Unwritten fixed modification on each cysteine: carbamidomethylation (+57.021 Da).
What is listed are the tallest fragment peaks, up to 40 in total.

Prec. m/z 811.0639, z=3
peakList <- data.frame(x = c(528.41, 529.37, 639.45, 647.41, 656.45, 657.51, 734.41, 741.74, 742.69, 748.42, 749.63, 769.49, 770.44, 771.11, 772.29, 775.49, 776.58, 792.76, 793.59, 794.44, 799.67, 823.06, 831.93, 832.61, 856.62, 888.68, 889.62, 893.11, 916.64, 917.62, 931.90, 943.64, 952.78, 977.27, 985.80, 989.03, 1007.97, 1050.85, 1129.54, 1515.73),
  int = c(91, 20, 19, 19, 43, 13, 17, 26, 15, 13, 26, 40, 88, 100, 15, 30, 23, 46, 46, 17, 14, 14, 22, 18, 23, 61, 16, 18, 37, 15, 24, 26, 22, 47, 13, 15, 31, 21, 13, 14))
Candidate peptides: {"LAYLWQSSGCDSFFLQPVGQK": "90%"}
Explained intensity: 49%; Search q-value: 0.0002; Protein: tRNA (guanine(26)-N(2))-dimethyltransferase (CHLRE_10g422000v5, A0A2K3D992); Residues: 285-305; Organism: Chlamydomonas reinhardtii; Neutral mass: 2430.170 Da; Stretches of unproven order: L1-W5, G9-F13, P17-V18, G19-K21
Assignments: y5 = 528.41 | y6 = 656.45 | y7 = 769.49 | y8 = 916.64 | y13^2 = 741.74 | y16^2 = 893.11 | b5 = 647.41 | b6 = 775.49 | b13 = 1515.73 | b14^2 = 831.93 | b15^2 = 888.68 | b16^2 = 952.78 | b18^2 = 1050.85 | y6-NH3 = 639.45 | b13-H2O^2 = 749.63 | b14-H2O^2 = 823.06 | b16-H2O^2 = 943.64 | y5+i = 529.37 | y6+i = 657.51 | y8+i = 917.62

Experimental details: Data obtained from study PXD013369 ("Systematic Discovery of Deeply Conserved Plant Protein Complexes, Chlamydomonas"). Sampled organism(s): Chlamydomonas reinhardtii. Experimental condition: run type: fraction series; strain: UTEX 2337 (cell wall-less); material: whole cells; extract: nuclear extract (CelLytic PN kit); method: size exclusion fractionation (BioSep-SEC-s4000), Orbitrap Fusion; fraction: 27. Proteins were subjected to digestion with trypsin. Low-resolution MS/MS; allow 0.5 m/z on fragment masses.